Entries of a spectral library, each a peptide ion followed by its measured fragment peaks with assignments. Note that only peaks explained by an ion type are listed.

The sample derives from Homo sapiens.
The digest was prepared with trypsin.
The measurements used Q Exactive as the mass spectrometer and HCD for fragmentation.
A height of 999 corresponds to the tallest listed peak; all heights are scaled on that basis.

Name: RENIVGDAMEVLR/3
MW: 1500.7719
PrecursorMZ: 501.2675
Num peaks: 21
102.056 77 imm(E)
104.053 266 imm(M)
158.092 72 y1-NH3
175.119 454 y1
261.090 72 internal-ME
271.176 125 y2-NH3
288.202 115 y2
372.198 81 a3
387.273 264 y3
400.194 598 b3
485.283 771 a4
513.279 999 b4
516.315 453 y4
584.352 94 a5
612.351 81 b5
647.355 322 y5
718.393 270 y6
784.396 481 b7
855.435 122 b8
872.427 71 y8-H2O
890.441 485 y8
ID confidence: 0.99